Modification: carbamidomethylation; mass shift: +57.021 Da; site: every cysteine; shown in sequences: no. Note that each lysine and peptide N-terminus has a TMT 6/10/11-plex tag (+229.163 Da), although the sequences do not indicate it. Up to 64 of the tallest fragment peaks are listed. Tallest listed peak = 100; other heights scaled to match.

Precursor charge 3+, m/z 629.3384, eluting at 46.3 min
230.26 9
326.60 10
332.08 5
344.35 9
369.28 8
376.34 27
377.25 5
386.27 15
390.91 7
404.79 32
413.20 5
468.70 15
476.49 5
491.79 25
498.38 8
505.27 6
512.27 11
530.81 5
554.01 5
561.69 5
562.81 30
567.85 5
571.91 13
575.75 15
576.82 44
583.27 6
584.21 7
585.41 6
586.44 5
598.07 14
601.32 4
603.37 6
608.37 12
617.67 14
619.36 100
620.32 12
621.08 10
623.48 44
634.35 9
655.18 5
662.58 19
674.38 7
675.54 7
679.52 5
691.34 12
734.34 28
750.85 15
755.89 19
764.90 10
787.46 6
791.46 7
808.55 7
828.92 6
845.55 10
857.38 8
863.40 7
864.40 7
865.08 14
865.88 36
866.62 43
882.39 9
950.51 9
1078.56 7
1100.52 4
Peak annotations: 376.34 is y1 +K | 505.27 is y2 +E | 619.36 is y4 +GG | 734.34 is y5 +D | 863.40 is y6 +E | 950.51 is y7 +S | 1078.56 is y8 +Q | 750.85 is y12²⁺ | 386.27 is b1 +R | 679.52 is b4 +PPV | 808.55 is b5 +E | 404.79 is b5²⁺ | 468.70 is b6²⁺ +Q | 512.27 is b7²⁺ +S | 576.82 is b8²⁺ +E | 634.35 is b9²⁺ +D | 691.34 is b11²⁺ +GG | 755.89 is b12²⁺ +E | 601.32 is y4-H2O | 530.81 is y8-H2O²⁺ | 791.46 is b5-NH3 | 567.85 is b8-H2O²⁺ | 623.48 is parent-H2O³⁺ | 377.25 is y1+i | 620.32 is y4+i
Ranked matches: {"RPPVEQSEDGGEK": 0.99}
Elemental formula: C74[13C]8H134N20[15N]2O28; Explained intensity: 51%; Bonds covered: 9 of 12; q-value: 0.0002; Precursor neutral mass: 1884.993 Da; Residues the ladder does not order: P2-V4

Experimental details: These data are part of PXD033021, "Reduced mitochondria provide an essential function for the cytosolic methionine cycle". Material from Paratrimastix pyriformis was analysed. The digesting enzyme was trypsin. MS instrument: Orbitrap Fusion | fragmentation: CID. MS2 resolution: low (0.5 m/z tolerance).